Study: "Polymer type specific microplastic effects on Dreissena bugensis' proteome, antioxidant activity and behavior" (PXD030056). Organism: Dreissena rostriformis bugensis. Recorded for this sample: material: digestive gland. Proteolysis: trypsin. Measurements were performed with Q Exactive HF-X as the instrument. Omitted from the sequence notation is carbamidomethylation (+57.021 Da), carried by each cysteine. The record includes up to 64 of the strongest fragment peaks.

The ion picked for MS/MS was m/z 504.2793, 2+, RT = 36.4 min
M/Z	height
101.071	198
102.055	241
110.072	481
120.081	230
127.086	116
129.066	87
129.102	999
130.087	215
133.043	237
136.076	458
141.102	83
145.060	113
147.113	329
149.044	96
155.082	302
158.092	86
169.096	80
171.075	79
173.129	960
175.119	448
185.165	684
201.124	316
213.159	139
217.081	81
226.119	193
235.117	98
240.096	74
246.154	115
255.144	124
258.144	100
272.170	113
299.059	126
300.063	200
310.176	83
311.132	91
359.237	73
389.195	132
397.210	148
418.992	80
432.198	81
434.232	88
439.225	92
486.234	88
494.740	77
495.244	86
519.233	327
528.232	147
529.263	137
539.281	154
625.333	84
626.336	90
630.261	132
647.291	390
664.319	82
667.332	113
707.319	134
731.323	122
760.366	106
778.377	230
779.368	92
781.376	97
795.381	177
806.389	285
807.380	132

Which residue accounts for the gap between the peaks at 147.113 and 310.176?
The separation is 163.063, consistent with tyrosine (Y) at residue mass 163.063.

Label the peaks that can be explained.
101.07 -> immonium Q, 129.10 -> y1-H2O, 130.09 -> y1-NH3, 136.08 -> immonium Y, 147.11 -> y1, 185.17 -> a2, 213.16 -> b2, 310.18 -> y2, 389.20 -> y7-H2O²⁺, 397.21 -> y3, 439.23 -> y8-NH3²⁺, 539.28 -> y5, 778.38 -> y7-NH3

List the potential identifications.
#1 LVQQAASYK (99%)

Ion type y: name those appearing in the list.
y1, y2, y3 and y5.

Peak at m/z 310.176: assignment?
The signal at m/z 310.176 corresponds to y2, namely the last 2 residues (YK), charge 1+.

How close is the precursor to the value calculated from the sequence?
The calculated m/z is 504.2796, so the error is -0.7 ppm.